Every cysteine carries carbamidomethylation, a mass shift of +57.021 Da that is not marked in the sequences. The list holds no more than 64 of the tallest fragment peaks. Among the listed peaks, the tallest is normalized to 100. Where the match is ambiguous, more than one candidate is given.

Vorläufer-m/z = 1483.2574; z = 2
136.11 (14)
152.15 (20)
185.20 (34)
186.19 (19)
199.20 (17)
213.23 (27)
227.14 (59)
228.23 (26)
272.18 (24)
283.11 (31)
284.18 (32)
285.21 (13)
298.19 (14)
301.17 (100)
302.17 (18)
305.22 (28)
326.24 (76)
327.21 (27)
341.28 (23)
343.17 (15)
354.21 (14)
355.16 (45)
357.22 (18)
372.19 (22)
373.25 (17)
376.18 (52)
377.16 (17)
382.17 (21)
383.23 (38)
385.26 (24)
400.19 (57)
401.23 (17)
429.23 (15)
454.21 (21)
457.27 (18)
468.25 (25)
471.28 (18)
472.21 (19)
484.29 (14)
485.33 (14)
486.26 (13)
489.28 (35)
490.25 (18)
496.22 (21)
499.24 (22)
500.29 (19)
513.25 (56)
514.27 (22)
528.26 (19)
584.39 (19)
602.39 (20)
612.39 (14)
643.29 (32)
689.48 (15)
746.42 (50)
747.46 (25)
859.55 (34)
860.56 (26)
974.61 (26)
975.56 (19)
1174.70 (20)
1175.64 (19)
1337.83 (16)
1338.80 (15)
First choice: IVQGDVPEVMADCTIYSLDIGSLLAGTK (highly likely, 90%)
Calculated mass: 2964.4824 Da; Mass error: +6.0 ppm; Backbone bonds with an ion: 14 of 27; From protein: ATP-dependent Clp protease ATP-binding subunit ClpA (clpA, P0ABI1); Residues: 231-258; Organism: Escherichia coli; Precursor neutral mass: 2964.500 Da
Ions assigned:
- y3, 305.22
- y4, 376.18
- y5, 489.28
- y6, 602.39
- y7, 689.48
- y8, 746.42
- y9, 859.55
- y10, 974.61
- y12, 1174.70
- y13, 1337.83
- b2, 213.23
- b3, 341.28
- b5, 513.25
- b6, 612.39
- y5-H2O, 471.28
- y5-NH3, 472.21
- b5-NH3, 496.22
- a2, 185.20
- a6 or y6-H2O, 584.39
- imm(Y), 136.11
- y4 isotope, 377.16
- b5 isotope, 514.27
- y8 isotope, 747.46
- y10 isotope, 975.56
- y13 isotope, 1338.80

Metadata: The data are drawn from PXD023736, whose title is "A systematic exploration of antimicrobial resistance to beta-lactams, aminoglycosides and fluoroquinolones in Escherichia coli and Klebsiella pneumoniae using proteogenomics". In terms of species, the sample is from Escherichia coli. Recorded for this sample: material: cell pellet; medium: Mueller-Hinton II broth; time: overnight culture. Proteolysis was carried out with trypsin. MS2 spectra: HCD, acquired on Orbitrap Fusion Lumos. The fragment scans are low resolution (about ±0.5 m/z).